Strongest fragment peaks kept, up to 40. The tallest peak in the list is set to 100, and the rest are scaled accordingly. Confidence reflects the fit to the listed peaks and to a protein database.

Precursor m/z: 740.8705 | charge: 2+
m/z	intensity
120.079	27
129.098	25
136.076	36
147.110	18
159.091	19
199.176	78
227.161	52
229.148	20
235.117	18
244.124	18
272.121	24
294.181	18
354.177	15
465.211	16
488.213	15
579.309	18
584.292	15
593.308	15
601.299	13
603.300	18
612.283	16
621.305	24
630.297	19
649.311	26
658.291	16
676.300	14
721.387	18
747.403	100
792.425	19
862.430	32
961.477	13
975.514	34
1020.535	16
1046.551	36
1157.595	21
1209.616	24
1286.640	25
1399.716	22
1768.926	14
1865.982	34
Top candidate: N[Deamidated]GVYALDPFDQIK
P(correct): 0.98
Alternative assignments: none in contention
Formula: C68H101N15O22 | Calculated mass: 1479.7246 Da | Precursor mass error: +1.3 ppm | Intensity explained: 36% | Backbone bonds with an ion: 6 of 12 | Neutral mass: 1479.726 Da | Order not shown by the fragments: N1-V3, P8-I12
Marked peaks: [(747.403, "y6"), (1046.551, "y9"), (136.076, "imm Y"), (975.514, "y8"), (862.430, "y7"), (120.079, "imm F"), (272.121, "b3"), (1209.616, "y10"), (147.110, "y1"), (488.213, "b5-18"), (601.299, "b6-18")]

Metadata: The sample was digested using trypsin.